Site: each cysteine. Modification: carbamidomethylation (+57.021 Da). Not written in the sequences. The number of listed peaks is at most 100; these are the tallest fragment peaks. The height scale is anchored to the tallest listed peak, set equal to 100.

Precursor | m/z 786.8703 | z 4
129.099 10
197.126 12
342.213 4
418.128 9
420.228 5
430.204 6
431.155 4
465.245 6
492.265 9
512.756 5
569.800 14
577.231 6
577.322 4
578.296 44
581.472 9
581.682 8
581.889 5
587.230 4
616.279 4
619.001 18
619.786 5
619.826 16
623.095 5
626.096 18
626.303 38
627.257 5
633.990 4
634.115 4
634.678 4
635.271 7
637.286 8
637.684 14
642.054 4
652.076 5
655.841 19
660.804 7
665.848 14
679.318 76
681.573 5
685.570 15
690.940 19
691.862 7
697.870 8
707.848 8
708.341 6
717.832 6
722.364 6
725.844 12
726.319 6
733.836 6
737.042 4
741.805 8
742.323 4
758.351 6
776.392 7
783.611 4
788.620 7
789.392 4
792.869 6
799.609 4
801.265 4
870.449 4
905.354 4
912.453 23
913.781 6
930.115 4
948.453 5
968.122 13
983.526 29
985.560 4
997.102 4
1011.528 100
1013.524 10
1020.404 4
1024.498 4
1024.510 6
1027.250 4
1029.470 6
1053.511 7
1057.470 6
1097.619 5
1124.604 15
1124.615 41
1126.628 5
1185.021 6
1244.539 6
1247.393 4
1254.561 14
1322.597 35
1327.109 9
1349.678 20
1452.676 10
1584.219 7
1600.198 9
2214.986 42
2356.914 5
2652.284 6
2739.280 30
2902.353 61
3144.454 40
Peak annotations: 578.296 = y9++, 691.862 = y11++, 2652.284 = y22, 2739.280 = y23, 685.570 = y23++++, 2902.353 = y24, 968.122 = y24+++, 1185.021 = b20++, 2214.986 = b19-NH3, 3144.454 = p
Suggested sequence: ELYSSSEDHKENQSQQVQNHQLYQKP (prob. 0.60); or anything else (prob. 0.40)

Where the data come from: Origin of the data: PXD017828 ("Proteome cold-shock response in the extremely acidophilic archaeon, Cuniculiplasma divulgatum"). The sample material stems from Cuniculiplasma divulgatum. Conditions of this sample: strain: S5 (JCM 30642T); material: cells; medium: modified DSMZ medium 88. Peptides were generated by digestion with trypsin.